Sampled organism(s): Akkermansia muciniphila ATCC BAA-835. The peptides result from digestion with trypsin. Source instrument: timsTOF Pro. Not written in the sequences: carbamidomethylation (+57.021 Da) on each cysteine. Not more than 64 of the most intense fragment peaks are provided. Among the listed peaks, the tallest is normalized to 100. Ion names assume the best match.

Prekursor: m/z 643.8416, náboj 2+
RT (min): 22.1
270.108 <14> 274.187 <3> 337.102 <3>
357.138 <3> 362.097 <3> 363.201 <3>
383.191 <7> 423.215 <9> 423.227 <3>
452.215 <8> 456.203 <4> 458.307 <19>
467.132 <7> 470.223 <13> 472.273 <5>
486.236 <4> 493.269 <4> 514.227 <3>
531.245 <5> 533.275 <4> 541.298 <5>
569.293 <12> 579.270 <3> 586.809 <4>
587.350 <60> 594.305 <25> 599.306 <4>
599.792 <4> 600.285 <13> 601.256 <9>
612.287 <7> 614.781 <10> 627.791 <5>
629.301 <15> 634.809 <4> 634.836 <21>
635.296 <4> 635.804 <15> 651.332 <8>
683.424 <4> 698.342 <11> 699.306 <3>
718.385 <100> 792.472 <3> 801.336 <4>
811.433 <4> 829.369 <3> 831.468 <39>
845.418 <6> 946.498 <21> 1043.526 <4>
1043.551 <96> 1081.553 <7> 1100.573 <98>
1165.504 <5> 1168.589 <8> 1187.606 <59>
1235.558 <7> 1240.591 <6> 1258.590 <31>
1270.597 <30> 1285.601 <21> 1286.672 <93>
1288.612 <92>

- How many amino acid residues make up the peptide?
  Number of residues: 12.

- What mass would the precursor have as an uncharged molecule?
  1285.669 Da, calculated as (m/z − 1.00728) × 2.

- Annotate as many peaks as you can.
  274.187 y_2; 458.307 y_4; 587.350 y_5; 718.385 y_6; 831.468 y_7; 946.498 y_8; 1043.551 y_9; 1100.573 y_10; 1187.606 y_11; 594.305 y_11++; 456.203 b_5; 569.293 b_6; 829.369 b_8; 541.298 a_6; 634.836 prec-H2O++; 1286.672 prec; 270.108 internal-GPD; 357.138 internal-SGPD; 383.191 internal-GPDL

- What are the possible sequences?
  {"VSGPDLMEALVR": "very high"}